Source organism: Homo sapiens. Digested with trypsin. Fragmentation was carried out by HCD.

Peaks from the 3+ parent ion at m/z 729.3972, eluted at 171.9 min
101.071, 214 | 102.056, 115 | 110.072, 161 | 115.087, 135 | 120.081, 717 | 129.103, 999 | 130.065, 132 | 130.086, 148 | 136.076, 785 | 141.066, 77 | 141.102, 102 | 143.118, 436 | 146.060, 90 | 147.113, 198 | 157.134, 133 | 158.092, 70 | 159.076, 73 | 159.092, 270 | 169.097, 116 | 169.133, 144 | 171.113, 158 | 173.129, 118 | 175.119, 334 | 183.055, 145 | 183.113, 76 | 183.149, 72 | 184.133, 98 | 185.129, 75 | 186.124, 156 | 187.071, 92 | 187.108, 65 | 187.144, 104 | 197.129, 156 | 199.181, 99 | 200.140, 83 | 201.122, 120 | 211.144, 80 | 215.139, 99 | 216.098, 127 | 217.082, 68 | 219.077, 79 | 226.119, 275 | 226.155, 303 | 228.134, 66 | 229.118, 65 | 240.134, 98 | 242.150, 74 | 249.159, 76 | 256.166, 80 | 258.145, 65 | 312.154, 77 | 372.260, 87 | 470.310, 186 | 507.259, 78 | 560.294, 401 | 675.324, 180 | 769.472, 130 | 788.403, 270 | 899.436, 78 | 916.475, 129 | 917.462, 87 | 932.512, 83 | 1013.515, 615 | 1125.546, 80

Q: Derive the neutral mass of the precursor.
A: From (m/z − 1.00728) × 3 we get 2185.170 Da.

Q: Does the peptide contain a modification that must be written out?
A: Negative.

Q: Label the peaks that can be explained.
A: imm(Y) at 136.076, y8 at 1013.515, y4 at 560.294, y1 at 175.119, imm(W) at 159.092, y6 at 788.403, imm(Q) at 101.071, y5 at 675.324, b2 at 186.124, b8 at 769.472, y7 at 916.475, b2-NH3 at 169.097, b3-H2O²⁺ at 141.102, b9 at 932.512, LAA internal at 256.166, y8²⁺ at 507.259, y7-NH3 at 899.436, y1-NH3 at 158.092

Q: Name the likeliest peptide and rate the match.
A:
1. GKLAALTNYLQPQLDWQAR, 0.99